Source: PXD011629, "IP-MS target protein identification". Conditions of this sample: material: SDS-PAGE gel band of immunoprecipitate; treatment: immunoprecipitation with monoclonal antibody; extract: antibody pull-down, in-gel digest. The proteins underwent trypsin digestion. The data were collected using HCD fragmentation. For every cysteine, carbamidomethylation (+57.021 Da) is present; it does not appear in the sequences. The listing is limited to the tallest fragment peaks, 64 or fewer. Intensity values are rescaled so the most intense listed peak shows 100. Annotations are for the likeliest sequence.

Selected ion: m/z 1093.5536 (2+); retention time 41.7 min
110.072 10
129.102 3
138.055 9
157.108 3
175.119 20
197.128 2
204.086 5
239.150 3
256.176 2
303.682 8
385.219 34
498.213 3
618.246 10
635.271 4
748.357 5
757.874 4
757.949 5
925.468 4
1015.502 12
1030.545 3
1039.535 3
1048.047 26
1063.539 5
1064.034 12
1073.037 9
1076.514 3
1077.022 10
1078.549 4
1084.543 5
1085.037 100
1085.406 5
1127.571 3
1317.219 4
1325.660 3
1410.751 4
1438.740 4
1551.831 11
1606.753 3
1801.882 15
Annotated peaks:
175.119: y1
498.213: y3
635.271: y4
748.357: y5
1801.882: y15
1015.502: y17(2+)
256.176: b2
385.219: b3
1325.660: b12
1438.740: b13
1551.831: b14
157.108: y1-H2O
618.246: y4-NH3
239.150: b2-NH3
1410.751: a13
1084.543: parent-H2O(2+)
1085.037: parent-NH3(2+)
197.128: internal-PV
110.072: immonium H
Proposed peptides:
#1 RVEPVCSGLQAQILHCYR | fairly high
Precursor mass error: +1.9 ppm | Cleavages seen: 8 of 17 | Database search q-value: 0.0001 | Protein match: MICOS complex subunit MIC25 (CHCHD6, Q9BRQ6) | Position in protein: 192-209 | Species: Homo sapiens | Measured neutral mass: 2185.093 Da | Stretches of unproven order: P4-Q12, C16-Y17